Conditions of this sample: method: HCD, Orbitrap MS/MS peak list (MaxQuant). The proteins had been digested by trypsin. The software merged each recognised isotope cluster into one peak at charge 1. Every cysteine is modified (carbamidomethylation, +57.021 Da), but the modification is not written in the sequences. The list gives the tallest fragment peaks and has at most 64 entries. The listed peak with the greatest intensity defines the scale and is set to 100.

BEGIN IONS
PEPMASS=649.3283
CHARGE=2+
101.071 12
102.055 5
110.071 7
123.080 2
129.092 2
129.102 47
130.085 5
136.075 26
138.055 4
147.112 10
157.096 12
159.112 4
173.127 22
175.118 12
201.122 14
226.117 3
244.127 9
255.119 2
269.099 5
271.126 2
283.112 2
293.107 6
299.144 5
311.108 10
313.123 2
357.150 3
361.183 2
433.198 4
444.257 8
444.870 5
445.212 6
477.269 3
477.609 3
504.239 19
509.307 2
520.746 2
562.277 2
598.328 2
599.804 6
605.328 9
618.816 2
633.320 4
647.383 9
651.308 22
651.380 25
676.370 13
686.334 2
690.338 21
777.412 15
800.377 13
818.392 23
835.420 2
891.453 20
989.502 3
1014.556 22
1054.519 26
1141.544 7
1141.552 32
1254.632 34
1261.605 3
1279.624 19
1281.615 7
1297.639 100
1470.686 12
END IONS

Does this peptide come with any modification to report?
Yes. Present: carbamylation on the N-terminus.

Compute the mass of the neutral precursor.
With 1.00728 as the proton mass, (m/z − 1.00728) × 2 = 1296.642 Da.

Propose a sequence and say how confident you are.
[Carbamyl]-LSYNTASNKTR
Certainty: fairly high
Runners-up: none found

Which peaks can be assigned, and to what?
129.102 a1, 136.075 imm(Y), 157.096 b1, 175.118 y1, 226.117 b2-H2O, 244.127 b2, 605.328 y5, 676.370 y6, 777.412 y7, 891.453 y8, 1054.519 y9, 1141.552 y10, 1297.639 precursor

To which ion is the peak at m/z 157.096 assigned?
m/z 157.096 = b1; the first residue (L), charge 1+.

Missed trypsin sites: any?
Missed cleavages: 1; C-terminal to K9.

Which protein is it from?
Large ribosomal subunit protein eL34 (RPL34, P49207, Homo sapiens), residues 11 to 21; number of other genes with the same peptide: 1.